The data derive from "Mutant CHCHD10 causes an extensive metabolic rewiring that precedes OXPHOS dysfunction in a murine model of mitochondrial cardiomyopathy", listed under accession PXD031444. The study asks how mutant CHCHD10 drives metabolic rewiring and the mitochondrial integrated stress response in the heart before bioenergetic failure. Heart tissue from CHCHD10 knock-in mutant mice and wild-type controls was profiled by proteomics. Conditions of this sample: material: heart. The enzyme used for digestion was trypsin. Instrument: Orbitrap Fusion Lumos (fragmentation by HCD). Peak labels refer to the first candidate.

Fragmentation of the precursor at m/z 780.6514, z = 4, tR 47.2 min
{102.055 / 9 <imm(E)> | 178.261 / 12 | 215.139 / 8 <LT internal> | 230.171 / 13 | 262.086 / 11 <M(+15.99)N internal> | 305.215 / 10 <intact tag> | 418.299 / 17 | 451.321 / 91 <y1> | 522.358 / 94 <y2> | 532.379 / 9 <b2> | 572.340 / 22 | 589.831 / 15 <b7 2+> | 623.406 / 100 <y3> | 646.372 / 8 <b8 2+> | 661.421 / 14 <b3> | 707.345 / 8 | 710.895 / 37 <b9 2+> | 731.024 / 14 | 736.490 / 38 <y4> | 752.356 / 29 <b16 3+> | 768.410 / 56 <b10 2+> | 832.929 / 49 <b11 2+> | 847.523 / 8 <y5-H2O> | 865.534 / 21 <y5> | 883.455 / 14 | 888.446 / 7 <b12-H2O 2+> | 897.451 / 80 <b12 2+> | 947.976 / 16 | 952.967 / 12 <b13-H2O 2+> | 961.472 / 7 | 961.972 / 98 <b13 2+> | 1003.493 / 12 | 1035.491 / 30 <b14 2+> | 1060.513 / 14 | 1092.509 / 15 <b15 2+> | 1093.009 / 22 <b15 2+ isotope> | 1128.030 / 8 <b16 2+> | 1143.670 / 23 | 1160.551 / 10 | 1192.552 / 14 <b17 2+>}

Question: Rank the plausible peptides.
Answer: VK(+304.21)EMTERLEDEEEM(+15.99)NAELTAK(+304.21)
Reliability: 0.98

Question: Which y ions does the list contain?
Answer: y1, y2, y3, y4 and y5.